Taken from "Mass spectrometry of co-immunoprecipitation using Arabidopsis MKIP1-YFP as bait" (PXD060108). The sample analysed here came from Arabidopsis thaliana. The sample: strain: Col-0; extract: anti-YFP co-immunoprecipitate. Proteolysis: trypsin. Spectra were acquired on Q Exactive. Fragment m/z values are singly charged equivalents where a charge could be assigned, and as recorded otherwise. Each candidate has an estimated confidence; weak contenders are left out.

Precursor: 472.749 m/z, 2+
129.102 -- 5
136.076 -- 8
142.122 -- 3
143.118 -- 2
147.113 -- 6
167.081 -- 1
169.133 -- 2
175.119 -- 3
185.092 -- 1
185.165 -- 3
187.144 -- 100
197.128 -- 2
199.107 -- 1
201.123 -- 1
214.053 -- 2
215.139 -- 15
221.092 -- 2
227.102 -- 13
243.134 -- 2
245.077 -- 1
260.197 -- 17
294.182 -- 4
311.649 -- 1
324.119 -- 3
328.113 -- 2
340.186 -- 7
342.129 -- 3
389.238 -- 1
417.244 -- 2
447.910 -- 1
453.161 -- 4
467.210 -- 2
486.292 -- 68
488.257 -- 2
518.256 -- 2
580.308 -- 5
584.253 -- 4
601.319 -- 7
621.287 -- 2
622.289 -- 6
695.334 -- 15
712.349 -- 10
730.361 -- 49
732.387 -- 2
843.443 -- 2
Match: TIEDPEIK, probability 99%
PTMs: none
Monoisotopic mass: 943.4862 Da
Explained intensity: 79%
Cleavages seen: 7 of 7
Protein match: ERBB-3 BINDING PROTEIN 1 (EBP1, Q96327)
Protein's organism: Arabidopsis thaliana
Order taken from the database: none
Peak identities:
129.102 -- 5 <y(1)-H2O>
136.076 -- 8 <?>
142.122 -- 3 <?>
143.118 -- 2 <?>
147.113 -- 6 <y(1)>
167.081 -- 1 <?>
169.133 -- 2 <?>
175.119 -- 3 <?>
185.092 -- 1 <?>
185.165 -- 3 <?>
187.144 -- 100 <a(2)>
197.128 -- 2 <b(2)-H2O>
199.107 -- 1 <PE-CO internal>
201.123 -- 1 <?>
214.053 -- 2 <?>
215.139 -- 15 <b(2)>
221.092 -- 2 <?>
227.102 -- 13 <PE internal>
243.134 -- 2 <IE internal>
245.077 -- 1 <ED internal>
260.197 -- 17 <y(2)>
294.182 -- 4 <?>
311.649 -- 1 <?>
324.119 -- 3 <EDP-H2O internal>
328.113 -- 2 <?>
340.186 -- 7 <PEI internal>
342.129 -- 3 <EDP internal>
389.238 -- 1 <y(3)>
417.244 -- 2 <?>
447.910 -- 1 <?>
453.161 -- 4 <?>
467.210 -- 2 <?>
486.292 -- 68 <y(4)>
488.257 -- 2 <?>
518.256 -- 2 <?>
580.308 -- 5 <?>
584.253 -- 4 <?>
601.319 -- 7 <y(5)>
621.287 -- 2 <?>
622.289 -- 6 <?>
695.334 -- 15 <?>
712.349 -- 10 <y(6)-H2O>
730.361 -- 49 <y(6)>
732.387 -- 2 <?>
843.443 -- 2 <y(7)>